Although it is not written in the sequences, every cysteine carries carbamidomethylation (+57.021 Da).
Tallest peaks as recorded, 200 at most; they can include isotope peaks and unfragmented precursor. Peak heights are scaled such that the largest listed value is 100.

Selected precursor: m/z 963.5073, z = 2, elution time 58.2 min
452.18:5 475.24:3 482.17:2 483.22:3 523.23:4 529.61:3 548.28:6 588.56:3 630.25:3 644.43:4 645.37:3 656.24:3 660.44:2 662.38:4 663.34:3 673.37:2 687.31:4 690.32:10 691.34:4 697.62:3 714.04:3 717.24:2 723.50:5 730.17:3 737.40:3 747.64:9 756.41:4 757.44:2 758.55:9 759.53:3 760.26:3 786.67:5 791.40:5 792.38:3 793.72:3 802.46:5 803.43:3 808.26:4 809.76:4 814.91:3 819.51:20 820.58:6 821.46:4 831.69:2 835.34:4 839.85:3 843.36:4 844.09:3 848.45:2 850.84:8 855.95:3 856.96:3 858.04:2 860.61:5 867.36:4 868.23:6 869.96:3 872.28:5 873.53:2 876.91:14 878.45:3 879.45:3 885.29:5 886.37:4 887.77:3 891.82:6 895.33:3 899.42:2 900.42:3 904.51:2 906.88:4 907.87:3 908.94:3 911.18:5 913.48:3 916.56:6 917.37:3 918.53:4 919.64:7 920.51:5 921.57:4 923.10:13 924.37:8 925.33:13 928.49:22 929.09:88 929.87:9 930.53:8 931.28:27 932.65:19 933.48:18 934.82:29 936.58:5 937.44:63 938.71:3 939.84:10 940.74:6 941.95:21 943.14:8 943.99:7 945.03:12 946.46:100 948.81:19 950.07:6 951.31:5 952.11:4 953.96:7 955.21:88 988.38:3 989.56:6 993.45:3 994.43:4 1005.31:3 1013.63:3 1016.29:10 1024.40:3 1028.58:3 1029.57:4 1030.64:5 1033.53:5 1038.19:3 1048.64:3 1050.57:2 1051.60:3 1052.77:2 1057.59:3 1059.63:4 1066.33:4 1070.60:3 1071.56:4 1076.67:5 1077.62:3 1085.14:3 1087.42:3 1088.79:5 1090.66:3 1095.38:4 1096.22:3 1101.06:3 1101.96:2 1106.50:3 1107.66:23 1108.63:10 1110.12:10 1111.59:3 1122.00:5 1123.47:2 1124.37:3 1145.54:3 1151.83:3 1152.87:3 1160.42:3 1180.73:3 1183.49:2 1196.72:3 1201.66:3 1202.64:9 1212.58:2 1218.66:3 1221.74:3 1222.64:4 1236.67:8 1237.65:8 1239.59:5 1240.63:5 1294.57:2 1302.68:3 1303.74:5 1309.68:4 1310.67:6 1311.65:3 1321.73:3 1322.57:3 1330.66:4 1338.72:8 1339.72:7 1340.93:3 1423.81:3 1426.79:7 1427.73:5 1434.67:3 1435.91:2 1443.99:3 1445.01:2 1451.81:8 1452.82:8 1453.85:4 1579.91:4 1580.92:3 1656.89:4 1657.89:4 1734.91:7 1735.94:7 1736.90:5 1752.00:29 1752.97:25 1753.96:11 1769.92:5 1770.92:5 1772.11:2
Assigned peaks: 946.46 (b9-NH3), 1752.00 (b16), 1107.66 (y10), 819.51 (b7), 690.32 (b6), 1108.63 (y10 iso1), 1451.81 (b13), 1338.72 (b12), 1735.94 (b16-NH3 iso1), 1734.91 (b16-NH3), 1339.72 (b12 iso1), 820.58 (b7 iso1), 1239.59 (b11), 1076.67 (b10), 802.46 (b7-NH3), 691.34 (b6 iso1), 1579.91 (b14), 1656.89 (y15), 1657.89 (y15 iso1), 1222.64 (b11-NH3), 1059.63 (b10-NH3), 1077.62 (b10 iso1), 1580.92 (b14 iso1), 1322.57 (b12-NH3 iso1), 1321.73 (b12-NH3), 673.37 (b6-NH3)
Possible identities:
1. RLGFSEEGSLYVLKGDR, probability 0.75
2. RLGFSEEGLSYVLKGDR, probability 0.25

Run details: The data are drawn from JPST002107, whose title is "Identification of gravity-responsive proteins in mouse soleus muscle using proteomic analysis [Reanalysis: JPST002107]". Sample organism: Mus musculus. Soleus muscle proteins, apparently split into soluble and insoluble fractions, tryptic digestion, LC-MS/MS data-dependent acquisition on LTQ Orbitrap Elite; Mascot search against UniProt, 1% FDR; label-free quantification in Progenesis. The digestion used trypsin. Acquisition instrument: LTQ Orbitrap Elite. Fragment tolerance: 0.5 m/z.